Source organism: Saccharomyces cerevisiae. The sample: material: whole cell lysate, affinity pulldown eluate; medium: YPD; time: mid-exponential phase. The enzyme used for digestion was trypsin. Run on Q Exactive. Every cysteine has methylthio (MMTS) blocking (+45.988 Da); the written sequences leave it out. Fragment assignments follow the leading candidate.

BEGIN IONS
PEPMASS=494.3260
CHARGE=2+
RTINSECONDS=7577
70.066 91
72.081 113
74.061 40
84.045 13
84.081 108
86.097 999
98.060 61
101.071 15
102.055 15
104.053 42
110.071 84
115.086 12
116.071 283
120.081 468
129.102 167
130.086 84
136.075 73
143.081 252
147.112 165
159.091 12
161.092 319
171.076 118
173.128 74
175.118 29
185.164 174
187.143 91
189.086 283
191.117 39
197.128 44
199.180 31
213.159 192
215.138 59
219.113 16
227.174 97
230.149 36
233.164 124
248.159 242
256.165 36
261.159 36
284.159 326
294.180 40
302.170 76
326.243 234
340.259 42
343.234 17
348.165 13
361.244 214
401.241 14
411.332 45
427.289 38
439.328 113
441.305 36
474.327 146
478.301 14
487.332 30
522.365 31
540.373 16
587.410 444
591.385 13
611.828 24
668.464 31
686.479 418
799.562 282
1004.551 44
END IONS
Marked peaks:
  147.112 y1
  248.159 y2
  361.244 y3
  474.327 y4
  587.410 y5
  686.479 y6
  799.562 y7
  189.086 b2
  302.170 b3
  401.241 b4
  129.102 y1-H2O
  130.086 y1-NH3
  230.149 y2-H2O
  343.234 y3-H2O
  668.464 y6-H2O
  171.076 b2-H2O
  284.159 b3-H2O
  161.092 a2
  185.164 LV-CO internal
  187.143 TL-CO internal
  197.128 TL-H2O internal
  199.180 LL-CO internal
  213.159 LV internal
  215.138 TL internal
  227.174 LL internal
  326.243 LVL internal
  340.259 LLL internal
  427.289 TLVL internal
  439.328 LVLL internal
  441.305 LLLT internal
  72.081 immonium V
  74.061 immonium T
  84.081 immonium K-NH3
  86.097 immonium L/I
Match: STLVLLLTK (0.99)
Formula: C46H86N10O13
Error: -0.1 ppm
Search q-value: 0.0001
Protein: Alpha-factor-transporting ATPase (STE6, P12866)
Location: 1094-1102
Species: Saccharomyces cerevisiae
Measured neutral mass: 986.637 Da